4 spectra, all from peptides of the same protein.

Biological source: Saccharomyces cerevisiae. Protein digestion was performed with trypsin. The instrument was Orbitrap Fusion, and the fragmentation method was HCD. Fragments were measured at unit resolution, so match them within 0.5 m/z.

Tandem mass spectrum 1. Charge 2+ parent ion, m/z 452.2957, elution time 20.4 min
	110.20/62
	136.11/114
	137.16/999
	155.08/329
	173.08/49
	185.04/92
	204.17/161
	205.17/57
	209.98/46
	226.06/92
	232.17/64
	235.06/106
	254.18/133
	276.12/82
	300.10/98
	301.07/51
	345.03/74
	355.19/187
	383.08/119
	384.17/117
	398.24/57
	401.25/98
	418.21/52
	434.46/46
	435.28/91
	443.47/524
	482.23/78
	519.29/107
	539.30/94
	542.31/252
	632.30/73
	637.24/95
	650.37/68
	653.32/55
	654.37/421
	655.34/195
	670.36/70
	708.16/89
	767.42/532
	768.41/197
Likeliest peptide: K[+8.0142]IDAITVK[+8.0142]
Confidence: confident
Matched peaks:
y1-H2O: 137.16
y1: 155.08
b2-H2O: 232.17
y2: 254.18
y3: 355.19
b4-H2O: 418.21
prec-H2O++: 443.47
y5: 539.30
b6-H2O: 632.30
y6-NH3: 637.24
b6: 650.37
y6: 654.37
y6 isotope: 655.34
y7: 767.42
y7 isotope: 768.41

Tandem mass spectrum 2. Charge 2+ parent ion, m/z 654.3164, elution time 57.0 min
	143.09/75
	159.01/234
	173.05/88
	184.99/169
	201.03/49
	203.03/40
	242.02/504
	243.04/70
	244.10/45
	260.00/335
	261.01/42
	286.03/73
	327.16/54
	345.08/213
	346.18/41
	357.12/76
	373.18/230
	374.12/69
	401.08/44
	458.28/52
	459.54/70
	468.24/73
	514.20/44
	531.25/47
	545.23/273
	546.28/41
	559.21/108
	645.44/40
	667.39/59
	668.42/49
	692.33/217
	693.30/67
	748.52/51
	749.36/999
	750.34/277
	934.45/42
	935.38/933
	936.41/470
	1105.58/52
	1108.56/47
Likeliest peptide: DSGLWGFSTATR[+10.0083]
Confidence: confident
Matched peaks:
W immonium: 159.01
b2-H2O or y1: 184.99
b2: 203.03
b3-H2O: 242.02
b3: 260.00
y2: 286.03
a4: 345.08
y3: 357.12
b4: 373.18
b4 isotope: 374.12
y4: 458.28
y8++: 468.24
a5: 531.25
y5: 545.23
y5 isotope: 546.28
b5: 559.21
prec-H2O++: 645.44
y6: 692.33
y6 isotope: 693.30
y7: 749.36
y7 isotope: 750.34
y8: 935.38
y8 isotope: 936.41

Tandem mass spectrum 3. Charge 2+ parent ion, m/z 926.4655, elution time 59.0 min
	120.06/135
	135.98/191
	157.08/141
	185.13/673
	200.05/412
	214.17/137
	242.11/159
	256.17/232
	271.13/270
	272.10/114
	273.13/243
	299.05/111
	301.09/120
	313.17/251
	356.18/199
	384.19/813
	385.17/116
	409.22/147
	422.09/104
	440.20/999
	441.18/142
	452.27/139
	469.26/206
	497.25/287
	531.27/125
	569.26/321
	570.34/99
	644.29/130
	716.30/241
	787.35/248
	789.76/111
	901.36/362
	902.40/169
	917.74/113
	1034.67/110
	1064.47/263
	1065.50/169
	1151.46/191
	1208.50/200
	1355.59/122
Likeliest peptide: LAAQIFGSYNAFEPASR[+10.0083]
Confidence: confident
Matched peaks:
F immonium: 120.06
Y immonium: 135.98
a2: 157.08
y1 or b2: 185.13
b3: 256.17
y2: 272.10
a4: 356.18
b4: 384.19
b4 isotope: 385.17
y4: 440.20
y4 isotope: 441.18
a5: 469.26
b5: 497.25
y5: 569.26
y5 isotope: 570.34
b6: 644.29
y6: 716.30
y7: 787.35
y8: 901.36
y8 isotope: 902.40
prec-H2O++: 917.74
y9: 1064.47
b10: 1065.50
y10: 1151.46
y11: 1208.50
y12: 1355.59

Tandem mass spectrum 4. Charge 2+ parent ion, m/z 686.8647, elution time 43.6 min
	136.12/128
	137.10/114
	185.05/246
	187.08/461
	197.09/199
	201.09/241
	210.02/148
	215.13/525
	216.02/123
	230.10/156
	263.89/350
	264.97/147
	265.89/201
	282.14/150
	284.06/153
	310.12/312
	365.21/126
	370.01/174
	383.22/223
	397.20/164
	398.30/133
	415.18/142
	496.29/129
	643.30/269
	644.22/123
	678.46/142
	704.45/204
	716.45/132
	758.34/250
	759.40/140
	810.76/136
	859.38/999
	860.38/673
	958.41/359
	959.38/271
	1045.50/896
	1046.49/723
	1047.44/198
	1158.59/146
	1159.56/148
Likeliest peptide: LTISVTDTEVER[+10.0083]
Confidence: confident
Matched peaks:
y1: 185.05
a2: 187.08
b2-H2O: 197.09
b2: 215.13
b3-H2O: 310.12
b4-H2O: 397.20
b4: 415.18
b5-H2O: 496.29
y5: 643.30
y5 isotope: 644.22
y6: 758.34
y6 isotope: 759.40
y7: 859.38
y7 isotope: 860.38
y8: 958.41
y8 isotope: 959.38
y9: 1045.50
y9 isotope: 1046.49
y10: 1158.59

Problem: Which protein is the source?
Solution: Cytochrome b-c1 complex subunit 1, mitochondrial (COR1, P07256).

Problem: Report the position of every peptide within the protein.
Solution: LAAQIFGSYNAFEPASR (280-296), DSGLWGFSTATR (324-335), LTISVTDTEVER (354-365), KIDAITVK (409-416).

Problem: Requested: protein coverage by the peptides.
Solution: Sequence coverage is 11% (49 of 457 residues).